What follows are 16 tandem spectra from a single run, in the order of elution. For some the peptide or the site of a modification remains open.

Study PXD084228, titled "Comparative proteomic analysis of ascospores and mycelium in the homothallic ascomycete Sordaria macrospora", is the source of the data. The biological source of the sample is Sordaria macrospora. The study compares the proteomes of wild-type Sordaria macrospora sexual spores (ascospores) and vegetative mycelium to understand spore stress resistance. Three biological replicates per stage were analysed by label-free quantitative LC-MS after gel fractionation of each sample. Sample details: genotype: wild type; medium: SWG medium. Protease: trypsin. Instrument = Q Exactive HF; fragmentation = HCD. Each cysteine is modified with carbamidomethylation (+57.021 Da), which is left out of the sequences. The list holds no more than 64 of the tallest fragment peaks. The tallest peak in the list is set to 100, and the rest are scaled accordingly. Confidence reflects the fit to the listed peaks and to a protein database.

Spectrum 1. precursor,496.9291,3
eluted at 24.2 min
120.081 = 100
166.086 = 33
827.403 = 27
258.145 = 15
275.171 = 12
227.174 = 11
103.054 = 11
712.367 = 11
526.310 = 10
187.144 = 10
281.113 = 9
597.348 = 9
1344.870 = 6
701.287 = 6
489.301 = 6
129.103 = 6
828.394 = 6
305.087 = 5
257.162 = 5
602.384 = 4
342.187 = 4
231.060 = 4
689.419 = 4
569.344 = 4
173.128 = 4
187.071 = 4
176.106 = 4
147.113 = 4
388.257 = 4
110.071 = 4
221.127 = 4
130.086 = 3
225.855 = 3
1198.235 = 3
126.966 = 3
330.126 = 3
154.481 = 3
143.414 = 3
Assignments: 147.113: y1, 275.171: y2, 388.257: y3, 489.301: y4, 602.384: y5, 689.419: y6, 701.287: b6, 129.103: y1-H2O, 130.086: y1-NH3, 257.162: y2-H2O, 258.145: y2-NH3, 221.127: a2, 187.071: internal GE, 110.071: imm. H, 120.081: imm. F
Leading candidate: FTEHGEVSLTIQK
Match probability: 0.99

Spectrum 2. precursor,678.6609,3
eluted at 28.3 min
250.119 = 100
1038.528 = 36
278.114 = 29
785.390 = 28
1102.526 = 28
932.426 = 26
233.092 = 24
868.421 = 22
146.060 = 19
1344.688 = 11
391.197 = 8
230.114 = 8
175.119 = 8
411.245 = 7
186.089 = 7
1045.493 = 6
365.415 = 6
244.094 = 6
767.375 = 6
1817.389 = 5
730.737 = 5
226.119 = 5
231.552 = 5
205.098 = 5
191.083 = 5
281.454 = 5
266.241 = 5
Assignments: 175.119: y1, 411.245: y3, 785.390: y7, 932.426: y8, 1102.526: y10, 278.114: b2, 391.197: b3, 767.375: y7-H2O, 868.421: y8-CH4SO, 1038.528: y10-CH4SO, 250.119: a2, 186.089: internal AN, 244.094: internal NE
Leading candidate: NYIANENLGIM[Oxidation]SSAEHVR
Match probability: 0.90

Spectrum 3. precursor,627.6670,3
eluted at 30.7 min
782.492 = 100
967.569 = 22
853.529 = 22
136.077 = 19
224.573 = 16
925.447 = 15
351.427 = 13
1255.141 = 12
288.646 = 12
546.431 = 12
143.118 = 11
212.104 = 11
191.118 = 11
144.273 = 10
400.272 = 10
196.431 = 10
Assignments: 400.272: y3, 782.492: y7, 853.529: y8, 967.569: y9
Leading candidate: DGVGALGGTDANAPATLRPK
Match probability: 0.60

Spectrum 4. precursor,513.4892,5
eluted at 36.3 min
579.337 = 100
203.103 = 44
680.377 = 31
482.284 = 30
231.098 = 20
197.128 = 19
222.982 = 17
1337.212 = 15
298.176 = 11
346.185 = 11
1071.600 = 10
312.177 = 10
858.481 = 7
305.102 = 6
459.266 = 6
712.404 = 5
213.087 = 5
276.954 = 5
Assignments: 312.177: y2, 482.284: y4, 579.337: y5, 231.098: b2, 1071.600: y10-H2O, 213.087: b2-H2O, 203.103: a2, 197.128: internal VP, 298.176: internal SLP
Leading candidate: TESSLPGHLRPSVINVPVTPGIHR
Match probability: 0.60

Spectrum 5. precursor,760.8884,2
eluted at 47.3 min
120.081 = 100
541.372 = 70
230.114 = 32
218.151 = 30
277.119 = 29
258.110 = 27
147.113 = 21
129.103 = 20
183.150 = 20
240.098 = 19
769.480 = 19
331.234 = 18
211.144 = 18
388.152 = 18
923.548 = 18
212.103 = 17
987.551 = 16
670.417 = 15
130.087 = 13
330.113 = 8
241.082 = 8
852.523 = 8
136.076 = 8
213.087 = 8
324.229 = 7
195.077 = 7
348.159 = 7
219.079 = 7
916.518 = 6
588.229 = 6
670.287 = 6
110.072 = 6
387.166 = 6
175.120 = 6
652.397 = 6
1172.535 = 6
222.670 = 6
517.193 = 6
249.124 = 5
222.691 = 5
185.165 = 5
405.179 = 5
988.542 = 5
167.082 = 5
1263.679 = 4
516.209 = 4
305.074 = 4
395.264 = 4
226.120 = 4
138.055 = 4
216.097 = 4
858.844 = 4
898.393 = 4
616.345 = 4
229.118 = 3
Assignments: 147.113: y1, 218.151: y2, 331.234: y3, 541.372: y5, 670.417: y6, 769.480: y7, 916.518: y8, 987.551: y9, 1263.679: y11, 258.110: b2, 405.179: b3, 129.103: y1-H2O, 130.087: y1-NH3, 652.397: y6-H2O, 852.523: y8-CH4SO, 240.098: b2-H2O, 241.082: b2-NH3, 387.166: b3-H2O, 388.152: b3-NH3, 516.209: b4-H2O, 517.193: b4-NH3, 588.229: b5-NH3, 1172.535: b10-H2O, 230.114: a2, 183.150: internal PL-CO, 211.144: internal PL, 219.079: internal AM[Oxidation], 229.118: internal VE, 249.124: internal EF-CO, 277.119: internal EF, 324.229: internal PLL, 348.159: internal FEA, 395.264: internal PLLA, 120.081: imm. F
Leading candidate: QEFEAM[Oxidation]VEPLLAK
Match probability: 0.99

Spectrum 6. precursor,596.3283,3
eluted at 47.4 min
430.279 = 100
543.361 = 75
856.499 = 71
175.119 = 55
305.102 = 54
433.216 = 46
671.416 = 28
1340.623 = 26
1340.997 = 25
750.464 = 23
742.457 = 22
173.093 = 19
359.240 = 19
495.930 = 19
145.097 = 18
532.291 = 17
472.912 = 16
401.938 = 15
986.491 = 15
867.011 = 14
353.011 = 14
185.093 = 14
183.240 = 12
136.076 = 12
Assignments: 175.119: y1, 359.240: y3, 430.279: y4, 543.361: y5, 671.416: y6, 742.457: y7, 856.499: y8, 173.093: b2, 145.097: a2
Leading candidate: ATTEGSLATVNAQIAAIR
Match probability: 0.90

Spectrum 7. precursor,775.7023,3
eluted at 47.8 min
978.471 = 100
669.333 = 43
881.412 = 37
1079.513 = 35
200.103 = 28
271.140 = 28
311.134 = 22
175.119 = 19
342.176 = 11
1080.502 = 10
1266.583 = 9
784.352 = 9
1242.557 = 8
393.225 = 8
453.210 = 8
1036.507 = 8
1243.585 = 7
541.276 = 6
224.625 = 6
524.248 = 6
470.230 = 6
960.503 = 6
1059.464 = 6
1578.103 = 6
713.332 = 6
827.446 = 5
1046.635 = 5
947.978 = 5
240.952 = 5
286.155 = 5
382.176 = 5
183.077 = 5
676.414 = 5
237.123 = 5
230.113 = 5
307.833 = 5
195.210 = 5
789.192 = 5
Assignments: 175.119: y1, 393.225: y3, 784.352: y6, 881.412: y7, 978.471: y8, 1079.513: y9, 1242.557: y10, 271.140: b3, 342.176: b4, 470.230: b5, 541.276: b6, 669.333: b7, 453.210: b5-NH3, 524.248: b6-NH3, 200.103: internal AQ
Leading candidate: AAQAQAQAQNTYTPPDFEAFR
Match probability: 0.98

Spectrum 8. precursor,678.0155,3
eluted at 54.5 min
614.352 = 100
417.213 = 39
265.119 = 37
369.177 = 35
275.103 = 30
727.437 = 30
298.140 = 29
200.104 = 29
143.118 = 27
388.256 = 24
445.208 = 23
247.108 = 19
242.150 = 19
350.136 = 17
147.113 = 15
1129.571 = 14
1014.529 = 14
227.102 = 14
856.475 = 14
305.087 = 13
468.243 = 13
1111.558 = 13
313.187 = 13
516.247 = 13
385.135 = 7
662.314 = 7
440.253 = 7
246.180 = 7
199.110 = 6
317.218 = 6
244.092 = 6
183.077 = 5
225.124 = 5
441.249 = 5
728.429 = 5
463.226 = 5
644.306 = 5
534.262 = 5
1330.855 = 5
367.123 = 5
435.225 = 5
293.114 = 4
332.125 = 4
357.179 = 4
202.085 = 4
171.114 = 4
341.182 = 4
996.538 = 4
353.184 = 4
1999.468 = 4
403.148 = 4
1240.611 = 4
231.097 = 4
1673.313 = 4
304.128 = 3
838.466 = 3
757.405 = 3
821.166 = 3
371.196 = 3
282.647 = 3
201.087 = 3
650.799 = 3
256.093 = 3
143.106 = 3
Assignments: 147.113: y1, 246.180: y2, 317.218: y3, 388.256: y4, 614.352: y6, 727.437: y7, 856.475: y8, 1014.529: y10, 1129.571: y11, 293.114: b2, 350.136: b3, 463.226: b4, 534.262: b5, 662.314: b6, 838.466: y8-H2O, 996.538: y10-H2O, 1111.558: y11-H2O, 1240.611: y12-NH3, 275.103: b2-H2O, 332.125: b3-H2O, 445.208: b4-H2O, 516.247: b5-H2O, 644.306: b6-H2O, 265.119: a2, 435.225: a4, 143.118: internal GI-CO, 171.114: internal GI, 183.077: internal EA-H2O, 199.110: internal PE-CO, 200.104: internal AQ, 201.087: internal EA, 227.102: internal PE, 231.097: internal TE, 242.150: internal QL, 244.092: internal QD, 298.140: internal PEA, 313.187: internal IAQ, 357.179: internal LQD, 369.177: internal PEAA, 403.148: internal DGTE, 441.249: internal AQLQ, 468.243: internal PEAAV
Leading candidate: EYGIAQLQDGTELPEAAVK
Match probability: 0.99

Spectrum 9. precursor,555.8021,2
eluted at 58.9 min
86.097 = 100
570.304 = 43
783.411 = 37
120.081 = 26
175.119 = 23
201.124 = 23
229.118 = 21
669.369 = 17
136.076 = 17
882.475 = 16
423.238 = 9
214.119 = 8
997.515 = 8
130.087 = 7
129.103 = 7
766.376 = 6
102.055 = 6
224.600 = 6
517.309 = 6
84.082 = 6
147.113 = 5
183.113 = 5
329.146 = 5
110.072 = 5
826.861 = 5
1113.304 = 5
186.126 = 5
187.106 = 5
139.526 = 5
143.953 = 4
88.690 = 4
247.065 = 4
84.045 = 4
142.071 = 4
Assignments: 175.119: y1, 423.238: y3, 570.304: y4, 669.369: y5, 783.411: y6, 882.475: y7, 997.515: y8, 229.118: b2, 766.376: y6-NH3, 201.124: a2, 186.126: internal VN-CO, 214.119: internal VN, 329.146: internal DVN, 86.097: imm. L/I, 120.081: imm. F
Leading candidate: LDVNVFFTR
Match probability: 0.99

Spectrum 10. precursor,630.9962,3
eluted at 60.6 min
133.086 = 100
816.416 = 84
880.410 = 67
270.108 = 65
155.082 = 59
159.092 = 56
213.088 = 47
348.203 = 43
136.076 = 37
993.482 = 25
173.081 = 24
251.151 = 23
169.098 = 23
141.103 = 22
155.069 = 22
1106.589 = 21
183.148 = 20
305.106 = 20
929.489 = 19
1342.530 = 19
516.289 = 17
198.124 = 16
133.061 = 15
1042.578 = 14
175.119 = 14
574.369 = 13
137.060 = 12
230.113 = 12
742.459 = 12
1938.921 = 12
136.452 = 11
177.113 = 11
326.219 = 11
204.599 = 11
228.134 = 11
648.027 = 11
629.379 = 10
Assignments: 175.119: y1, 880.410: y6, 993.482: y7, 1106.589: y8, 155.082: b2, 270.108: b3, 816.416: y6-CH4SO, 1042.578: y8-CH4SO, 348.203: internal PLH, 516.289: internal PAPLH, 574.369: internal PLHII, 629.379: internal PAPLHI, 159.092: imm. W
Leading candidate: GPDPAPLHIIPQM[Oxidation]WFR
Match probability: 0.90

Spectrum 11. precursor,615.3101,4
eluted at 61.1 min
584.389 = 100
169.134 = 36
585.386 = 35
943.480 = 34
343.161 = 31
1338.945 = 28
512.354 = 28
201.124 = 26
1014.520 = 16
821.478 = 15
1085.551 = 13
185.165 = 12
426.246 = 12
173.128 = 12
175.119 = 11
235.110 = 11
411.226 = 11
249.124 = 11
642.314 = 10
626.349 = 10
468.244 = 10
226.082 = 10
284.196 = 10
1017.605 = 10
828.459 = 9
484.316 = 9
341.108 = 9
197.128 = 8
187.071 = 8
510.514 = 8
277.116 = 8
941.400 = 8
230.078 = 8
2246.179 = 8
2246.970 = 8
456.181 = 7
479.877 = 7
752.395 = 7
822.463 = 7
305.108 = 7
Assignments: 584.389: y5, 828.459: y7, 943.480: y8, 1014.520: y9, 1085.551: y10, 343.161: b3, 626.349: b6, 284.196: internal LGL
Leading candidate: LNDLGLIENDFEAADEDPALRK
Match probability: 0.90

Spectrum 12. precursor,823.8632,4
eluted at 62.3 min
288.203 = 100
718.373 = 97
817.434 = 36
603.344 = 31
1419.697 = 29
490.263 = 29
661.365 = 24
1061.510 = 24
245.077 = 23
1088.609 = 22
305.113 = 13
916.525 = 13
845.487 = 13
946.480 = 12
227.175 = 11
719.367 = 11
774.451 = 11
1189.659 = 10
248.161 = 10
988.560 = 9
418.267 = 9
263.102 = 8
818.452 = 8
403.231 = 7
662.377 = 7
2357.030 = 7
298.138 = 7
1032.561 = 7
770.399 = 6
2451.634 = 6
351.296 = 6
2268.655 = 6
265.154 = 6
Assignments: 288.203: y2, 403.231: y3, 490.263: y4, 603.344: y5, 718.373: y6, 817.434: y7, 946.480: y8, 1061.510: y9, 245.077: internal DE, 263.102: internal FD
Leading candidate: APSFDHLRDEDLDEDDFDVDEVDISDIR
Match probability: 0.90

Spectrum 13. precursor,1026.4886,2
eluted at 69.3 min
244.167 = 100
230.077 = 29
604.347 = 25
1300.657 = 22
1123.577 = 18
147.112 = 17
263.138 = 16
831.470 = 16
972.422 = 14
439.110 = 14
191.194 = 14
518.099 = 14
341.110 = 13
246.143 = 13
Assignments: 147.112: y1, 244.167: y2, 604.347: y5, 831.470: y7, 1123.577: y9, 230.077: b2, 341.110: b3-NH3, 263.138: internal YV
Leading candidate: DNQDDLDLEYVQFNVPK
Match probability: 0.90

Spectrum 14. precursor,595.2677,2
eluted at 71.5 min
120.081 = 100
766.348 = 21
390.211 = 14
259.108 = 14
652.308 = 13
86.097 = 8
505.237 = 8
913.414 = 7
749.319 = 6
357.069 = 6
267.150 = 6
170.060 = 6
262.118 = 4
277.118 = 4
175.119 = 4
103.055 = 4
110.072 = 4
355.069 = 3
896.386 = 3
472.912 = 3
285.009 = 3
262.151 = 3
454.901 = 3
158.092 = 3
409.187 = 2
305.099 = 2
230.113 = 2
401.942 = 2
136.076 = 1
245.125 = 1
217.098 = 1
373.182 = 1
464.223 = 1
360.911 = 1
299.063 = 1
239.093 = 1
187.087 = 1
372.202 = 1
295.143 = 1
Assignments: 175.119: y1, 262.151: y2, 390.211: y3, 505.237: y4, 652.308: y5, 766.348: y6, 913.414: y7, 277.118: b2, 158.092: y1-NH3, 245.125: y2-NH3, 372.202: y3-H2O, 373.182: y3-NH3, 749.319: y6-NH3, 896.386: y7-NH3, 259.108: b2-H2O, 262.118: internal FN, 267.150: internal FF-CO, 295.143: internal FF, 409.187: internal FFN, 120.081: imm. F
Leading candidate: [Acetyl]-SFFNFDQSR
Match probability: 0.99

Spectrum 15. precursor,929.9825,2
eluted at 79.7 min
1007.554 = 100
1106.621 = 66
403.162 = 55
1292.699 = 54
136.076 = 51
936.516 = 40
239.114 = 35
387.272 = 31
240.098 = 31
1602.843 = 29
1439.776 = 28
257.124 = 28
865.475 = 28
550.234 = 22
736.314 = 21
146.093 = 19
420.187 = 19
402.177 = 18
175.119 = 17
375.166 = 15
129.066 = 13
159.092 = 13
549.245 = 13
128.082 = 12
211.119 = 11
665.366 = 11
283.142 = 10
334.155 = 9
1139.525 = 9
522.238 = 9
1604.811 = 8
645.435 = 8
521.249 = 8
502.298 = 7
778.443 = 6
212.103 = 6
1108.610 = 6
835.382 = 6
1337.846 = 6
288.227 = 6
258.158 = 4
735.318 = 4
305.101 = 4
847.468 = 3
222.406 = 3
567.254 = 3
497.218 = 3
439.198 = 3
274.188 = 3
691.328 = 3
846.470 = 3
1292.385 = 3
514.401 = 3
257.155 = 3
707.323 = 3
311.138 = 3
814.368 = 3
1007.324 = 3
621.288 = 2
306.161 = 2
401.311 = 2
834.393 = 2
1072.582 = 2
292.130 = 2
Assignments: 175.119: y1, 274.188: y2, 387.272: y3, 502.298: y4, 665.366: y5, 778.443: y6, 865.475: y7, 936.516: y8, 1007.554: y9, 1106.621: y10, 1292.699: y11, 1439.776: y12, 1602.843: y13, 257.124: b2, 420.187: b3, 567.254: b4, 847.468: y7-H2O, 239.114: b2-H2O, 240.098: b2-NH3, 402.177: b3-H2O, 403.162: b3-NH3, 549.245: b4-H2O, 550.234: b4-NH3, 735.318: b5-H2O, 736.314: b5-NH3, 834.393: b6-H2O, 835.382: b6-NH3, 283.142: internal YF-CO, 292.130: internal QY, 306.161: internal FW-CO, 311.138: internal YF, 334.155: internal FW, 439.198: internal QYF, 497.218: internal YFW, 136.076: imm. Y, 159.092: imm. W
Leading candidate: QQYFWVAASLYDIVR
Match probability: 0.99

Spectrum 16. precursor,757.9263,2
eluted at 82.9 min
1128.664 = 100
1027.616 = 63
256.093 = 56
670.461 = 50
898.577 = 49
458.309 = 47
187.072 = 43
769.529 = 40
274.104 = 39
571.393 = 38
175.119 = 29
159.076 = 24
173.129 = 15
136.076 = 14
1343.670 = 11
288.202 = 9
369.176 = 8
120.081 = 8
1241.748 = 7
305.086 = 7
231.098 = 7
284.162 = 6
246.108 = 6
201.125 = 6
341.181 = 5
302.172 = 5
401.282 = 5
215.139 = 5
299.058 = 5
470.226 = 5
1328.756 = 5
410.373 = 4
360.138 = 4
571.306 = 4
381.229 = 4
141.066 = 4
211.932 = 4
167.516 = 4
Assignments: 175.119: y1, 288.202: y2, 458.309: y4, 571.393: y5, 670.461: y6, 769.529: y7, 898.577: y8, 1027.616: y9, 1128.664: y10, 1241.748: y11, 187.072: b2, 274.104: b3, 256.093: b3-H2O, 369.176: b4-H2O, 470.226: b5-H2O, 159.076: a2, 246.108: a3, 173.129: internal SL-CO, 201.125: internal SL, 215.139: internal LT, 231.098: internal TE, 284.162: internal SLT-H2O, 302.172: internal SLT, 360.138: internal TEE
Leading candidate: DASLTEEVVLGLLR
Match probability: 0.99